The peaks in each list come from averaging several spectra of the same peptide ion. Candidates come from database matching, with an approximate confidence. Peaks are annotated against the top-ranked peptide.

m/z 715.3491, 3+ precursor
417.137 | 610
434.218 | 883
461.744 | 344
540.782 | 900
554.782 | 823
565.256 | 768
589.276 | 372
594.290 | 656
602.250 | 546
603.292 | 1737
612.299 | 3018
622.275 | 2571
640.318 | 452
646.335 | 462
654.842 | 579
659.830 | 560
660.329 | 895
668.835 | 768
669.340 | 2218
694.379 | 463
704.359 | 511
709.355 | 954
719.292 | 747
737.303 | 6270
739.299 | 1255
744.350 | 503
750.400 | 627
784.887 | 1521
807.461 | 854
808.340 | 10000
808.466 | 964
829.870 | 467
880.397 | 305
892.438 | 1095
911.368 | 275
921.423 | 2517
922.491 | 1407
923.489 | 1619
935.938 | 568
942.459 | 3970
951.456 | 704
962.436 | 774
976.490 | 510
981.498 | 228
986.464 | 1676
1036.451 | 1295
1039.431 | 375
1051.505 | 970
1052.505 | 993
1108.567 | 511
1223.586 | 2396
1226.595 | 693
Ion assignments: 434.218 (y4), 565.256 (y5), 622.275 (y6), 737.303 (y7), 808.340 (y8), 921.423 (y9), 1036.451 (y10), 829.870 (y15++), 935.938 (y17++), 986.464 (y18++), 694.379 (b7), 807.461 (b8), 922.491 (b9), 461.744 (b9++), 1108.567 (b10), 554.782 (b10++), 1223.586 (b11), 612.299 (b11++), 668.835 (b12++), 704.359 (b13++), 719.292 (y7-H2O), 603.292 (b11-H2O++), 659.830 (b12-H2O++), 417.137 (internal DWD), 660.329 (b12-H2O++ 13C), 923.489 (b9 13C)
Candidate: TATLVHALDWDLADGMTADK (prob. 99%)
Modified residues: none | Elemental formula: C93H146N24O32S | Calculated monoisotopic mass: 2143.0256 Da | Residues the ladder does not order: T1-A2, L4-V5, H6-A7, T17-K20

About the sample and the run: organism=Zea mays. The data were collected using CID fragmentation.